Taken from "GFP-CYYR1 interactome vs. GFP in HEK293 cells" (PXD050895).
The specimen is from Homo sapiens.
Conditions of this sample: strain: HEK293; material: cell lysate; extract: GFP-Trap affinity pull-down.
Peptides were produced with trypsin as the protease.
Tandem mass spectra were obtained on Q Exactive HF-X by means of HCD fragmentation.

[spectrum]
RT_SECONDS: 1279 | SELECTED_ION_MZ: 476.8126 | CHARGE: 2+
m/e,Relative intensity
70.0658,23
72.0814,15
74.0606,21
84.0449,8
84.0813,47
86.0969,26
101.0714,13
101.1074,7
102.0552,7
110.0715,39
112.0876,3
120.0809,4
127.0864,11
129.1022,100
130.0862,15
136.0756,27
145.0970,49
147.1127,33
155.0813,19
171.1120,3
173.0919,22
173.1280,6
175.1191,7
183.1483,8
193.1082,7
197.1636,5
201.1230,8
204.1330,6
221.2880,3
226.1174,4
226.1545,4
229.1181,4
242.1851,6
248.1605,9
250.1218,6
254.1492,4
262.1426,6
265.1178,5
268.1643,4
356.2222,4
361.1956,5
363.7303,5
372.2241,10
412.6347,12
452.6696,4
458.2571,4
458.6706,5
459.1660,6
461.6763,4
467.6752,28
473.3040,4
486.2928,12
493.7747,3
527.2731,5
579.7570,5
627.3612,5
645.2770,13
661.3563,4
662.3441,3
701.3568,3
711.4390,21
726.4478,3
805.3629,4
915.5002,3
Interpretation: KLPKPLEK - 0.85
Theoretical neutral mass: 951.6117 Da
Precursor error: -1.1 ppm
Matched intensity: 40%
Backbone bonds with an ion: 3 of 7
Order not shown by the fragments: K1-L2, P3-K4, P5-E7
Annotated peaks:
| m/z | ion |
|---|---|
| 129.10 | y1-H2O+ |
| 84.08 | imm(K-NH3) |
| 147.11 | y1+ |
| 86.10 | imm(L/I) |
| 70.07 | imm(P) |
| 711.44 | y6+ |
| 130.09 | y1-NH3+ |
| 486.29 | y4+ |
| 84.04 | imm(E-H2O) |
| 102.06 | imm(E) |
| 101.11 | a1+ |
| 242.19 | b2+ |
| 356.22 | y6++ |